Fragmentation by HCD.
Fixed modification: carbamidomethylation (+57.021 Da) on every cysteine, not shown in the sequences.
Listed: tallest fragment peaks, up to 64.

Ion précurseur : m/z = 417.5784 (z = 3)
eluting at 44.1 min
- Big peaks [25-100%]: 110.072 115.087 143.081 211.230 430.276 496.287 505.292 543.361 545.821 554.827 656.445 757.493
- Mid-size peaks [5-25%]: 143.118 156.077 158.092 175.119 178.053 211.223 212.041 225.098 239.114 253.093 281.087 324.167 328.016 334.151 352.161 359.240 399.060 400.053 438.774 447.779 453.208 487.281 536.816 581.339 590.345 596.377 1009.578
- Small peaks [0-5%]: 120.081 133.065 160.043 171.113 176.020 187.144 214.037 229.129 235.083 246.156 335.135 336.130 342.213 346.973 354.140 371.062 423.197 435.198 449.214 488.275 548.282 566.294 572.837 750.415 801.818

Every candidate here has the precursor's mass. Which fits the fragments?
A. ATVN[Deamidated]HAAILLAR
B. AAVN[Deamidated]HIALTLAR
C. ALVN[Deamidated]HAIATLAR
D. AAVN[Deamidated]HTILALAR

D
Number of matched b and y ions: 5 for A, 10 for B, 4 for C and 13 for D.

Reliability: 0.99
Fragment matches:
- 175.119: y1+
- 246.156: y2+
- 359.240: y3+
- 430.276: y4+
- 543.361: y5+
- 656.445: y6+
- 757.493: y7+
- 447.779: y8++
- 1009.578: y9+
- 505.292: y9++
- 554.827: y10++
- 590.345: y11++
- 143.081: b2+
- 158.092: y1-NH3+
- 229.129: y2-NH3+
- 342.213: y3-NH3+
- 438.774: y8-H2O++
- 496.287: y9-H2O++
- 545.821: y10-H2O++
- 581.339: y11-H2O++
- 115.087: a2+
- 143.118: internal AV-CO
- 171.113: internal AV
- 225.098: internal N[Deamidated]H-CO
- 239.114: internal HT
- 253.093: internal N[Deamidated]H
- 336.130: internal N[Deamidated]HT-H2O
- 352.161: internal VN[Deamidated]H
- 354.140: internal N[Deamidated]HT
- 423.197: internal AVN[Deamidated]H
- 453.208: internal VN[Deamidated]HT
- 110.072: immonium H